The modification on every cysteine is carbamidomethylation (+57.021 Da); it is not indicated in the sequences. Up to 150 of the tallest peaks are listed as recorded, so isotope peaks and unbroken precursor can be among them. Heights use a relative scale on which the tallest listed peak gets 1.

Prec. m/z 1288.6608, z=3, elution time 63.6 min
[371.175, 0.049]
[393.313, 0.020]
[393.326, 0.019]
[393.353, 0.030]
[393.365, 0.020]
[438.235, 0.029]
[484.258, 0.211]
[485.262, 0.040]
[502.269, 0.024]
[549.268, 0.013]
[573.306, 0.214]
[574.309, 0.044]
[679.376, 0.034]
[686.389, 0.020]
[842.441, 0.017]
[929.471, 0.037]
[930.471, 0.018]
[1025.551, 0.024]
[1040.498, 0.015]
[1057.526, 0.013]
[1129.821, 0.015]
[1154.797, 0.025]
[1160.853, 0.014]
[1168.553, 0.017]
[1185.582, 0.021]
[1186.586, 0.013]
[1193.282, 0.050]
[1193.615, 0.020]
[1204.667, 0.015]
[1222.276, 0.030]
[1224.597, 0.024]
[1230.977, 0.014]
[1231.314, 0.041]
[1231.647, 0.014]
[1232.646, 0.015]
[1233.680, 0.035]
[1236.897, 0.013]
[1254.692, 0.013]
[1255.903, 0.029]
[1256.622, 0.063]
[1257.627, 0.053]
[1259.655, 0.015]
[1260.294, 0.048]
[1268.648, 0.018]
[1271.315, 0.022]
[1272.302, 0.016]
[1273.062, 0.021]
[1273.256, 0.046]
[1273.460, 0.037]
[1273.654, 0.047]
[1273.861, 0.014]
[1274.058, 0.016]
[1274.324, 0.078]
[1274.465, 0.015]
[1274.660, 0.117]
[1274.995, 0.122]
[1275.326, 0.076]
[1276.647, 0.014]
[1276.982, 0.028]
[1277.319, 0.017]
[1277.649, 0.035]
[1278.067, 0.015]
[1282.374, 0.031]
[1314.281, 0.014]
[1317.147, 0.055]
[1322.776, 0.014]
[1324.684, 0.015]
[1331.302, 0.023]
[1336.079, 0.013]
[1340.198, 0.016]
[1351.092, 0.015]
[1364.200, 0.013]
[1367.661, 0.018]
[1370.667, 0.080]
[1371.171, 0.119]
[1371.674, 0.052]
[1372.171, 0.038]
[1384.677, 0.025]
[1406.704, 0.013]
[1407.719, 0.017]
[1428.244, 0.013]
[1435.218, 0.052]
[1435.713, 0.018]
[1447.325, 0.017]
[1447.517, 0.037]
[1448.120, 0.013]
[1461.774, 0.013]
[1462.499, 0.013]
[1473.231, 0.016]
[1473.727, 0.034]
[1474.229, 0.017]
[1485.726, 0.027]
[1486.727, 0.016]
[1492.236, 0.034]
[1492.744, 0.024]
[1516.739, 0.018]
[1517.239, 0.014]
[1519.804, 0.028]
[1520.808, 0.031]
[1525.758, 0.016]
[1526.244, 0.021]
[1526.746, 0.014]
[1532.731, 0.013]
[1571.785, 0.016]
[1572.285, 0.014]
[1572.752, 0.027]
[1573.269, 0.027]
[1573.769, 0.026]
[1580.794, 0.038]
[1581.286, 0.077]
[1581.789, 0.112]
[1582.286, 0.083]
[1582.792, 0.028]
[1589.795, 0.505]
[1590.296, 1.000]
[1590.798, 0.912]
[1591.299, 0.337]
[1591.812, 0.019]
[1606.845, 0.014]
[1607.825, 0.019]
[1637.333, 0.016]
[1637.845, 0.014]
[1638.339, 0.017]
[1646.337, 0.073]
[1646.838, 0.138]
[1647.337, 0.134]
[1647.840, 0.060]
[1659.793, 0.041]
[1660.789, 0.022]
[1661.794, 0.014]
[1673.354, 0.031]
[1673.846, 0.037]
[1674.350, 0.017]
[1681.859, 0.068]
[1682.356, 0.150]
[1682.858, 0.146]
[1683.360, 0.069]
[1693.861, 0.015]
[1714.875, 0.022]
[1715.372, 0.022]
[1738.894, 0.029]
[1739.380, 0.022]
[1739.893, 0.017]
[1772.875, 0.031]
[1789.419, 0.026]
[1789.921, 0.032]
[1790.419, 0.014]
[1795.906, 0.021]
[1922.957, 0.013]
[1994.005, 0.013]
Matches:
1. (carb)-MITLAIPVNKPGRFESFFLSSTQAQQSYLQGFSK 35%
Precursor neutral mass: 3862.961 Da
Labelled peaks: 371.18 b_3-H2O; 438.24 y_4; 484.26 b_4-H2O; 485.26 b_4-H2O 13C; 502.27 b_4; 549.27 y_5-NH3; 573.31 b_5; 574.31 b_5 13C; 679.38 y_6; 686.39 b_6; 842.44 y_7; 929.47 y_8; 930.47 y_8 13C; 1040.50 y_9-NH3; 1057.53 y_9; 1168.55 y_10-NH3; 1185.58 y_10; 1186.59 y_10 13C; 1204.67 b_11-NH3; 1256.62 y_11; 1257.63 y_11 13C; 1340.20 b_24 2+; 1367.66 y_12-NH3; 1370.67 y_24 2+; 1371.17 y_24 2+ 13C; 1371.67 y_24 2+ 13C2; 1372.17 y_24 2+ 13C3; 1384.68 y_12; 1485.73 y_13; 1486.73 y_13 13C; 1572.75 y_14; 1580.79 y_28-H2O 2+; 1581.29 y_28-H2O 2+ 13C; 1581.79 y_28-H2O 2+ 13C2; 1582.29 y_28-H2O 2+ 13C3; 1589.80 y_28 2+; 1590.30 y_28 2+ 13C; 1590.80 y_28 2+ 13C2; 1591.30 y_28 2+ 13C3; 1637.33 y_29-H2O 2+; 1637.85 y_29-H2O 2+ 13C; 1638.34 y_29-H2O 2+ 13C2; 1646.34 y_29 2+; 1646.84 y_29 2+ 13C; 1647.34 y_29 2+ 13C2; 1647.84 y_29 2+ 13C3; 1659.79 y_15; 1660.79 y_15 13C; 1661.79 y_15 13C2; 1673.35 y_30-NH3 2+; 1673.85 y_30-NH3 2+ 13C; 1674.35 y_30-NH3 2+ 13C2; 1681.86 y_30 2+; 1682.36 y_30 2+ 13C; 1682.86 y_30 2+ 13C2; 1683.36 y_30 2+ 13C3; 1772.88 y_16

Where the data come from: The proteins had been digested by trypsin. Acquisition: CID on LTQ Orbitrap.